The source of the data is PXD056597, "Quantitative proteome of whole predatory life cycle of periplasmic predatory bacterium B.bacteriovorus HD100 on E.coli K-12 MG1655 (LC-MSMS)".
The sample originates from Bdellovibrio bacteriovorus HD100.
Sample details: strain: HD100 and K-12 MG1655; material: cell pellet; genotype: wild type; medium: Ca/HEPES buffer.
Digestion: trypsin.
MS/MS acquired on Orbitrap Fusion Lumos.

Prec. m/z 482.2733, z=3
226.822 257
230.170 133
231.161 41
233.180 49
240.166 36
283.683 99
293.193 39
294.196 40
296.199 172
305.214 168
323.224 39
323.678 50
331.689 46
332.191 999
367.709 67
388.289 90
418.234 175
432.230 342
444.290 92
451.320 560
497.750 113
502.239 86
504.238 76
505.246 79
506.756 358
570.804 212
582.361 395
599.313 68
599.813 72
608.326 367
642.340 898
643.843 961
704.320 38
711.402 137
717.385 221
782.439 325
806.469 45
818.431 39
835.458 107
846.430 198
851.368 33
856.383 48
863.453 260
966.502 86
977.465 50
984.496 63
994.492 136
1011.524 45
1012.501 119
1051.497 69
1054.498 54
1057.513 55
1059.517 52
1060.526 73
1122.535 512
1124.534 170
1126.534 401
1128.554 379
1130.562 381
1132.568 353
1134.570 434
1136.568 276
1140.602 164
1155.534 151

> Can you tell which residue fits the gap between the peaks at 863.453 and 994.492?
The separation is 131.039, consistent with methionine (M) at residue mass 131.040.

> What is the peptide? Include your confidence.
- (tmtpro)-RSDAEMK(tmtpro) | 98%

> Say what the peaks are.
332.19 = b3²⁺, 451.32 = y1, 582.36 = y2, 432.23 = b5²⁺, 782.44 = y4, 863.45 = b5, 717.39 = b4-NH3, 846.43 = b5-NH3, 305.21 = intact tag, 711.40 = y3, 994.49 = b6, 497.75 = b6²⁺, 835.46 = a5, 966.50 = a6, 367.71 = b4²⁺, 984.50 = y6, 323.68 = b3-NH3²⁺, 977.47 = b6-NH3, 231.16 = b1²⁺

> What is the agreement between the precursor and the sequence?
The calculated m/z equals 482.2740; accordingly, the error equals -1.4 ppm.

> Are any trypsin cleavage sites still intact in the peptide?
1, after R1.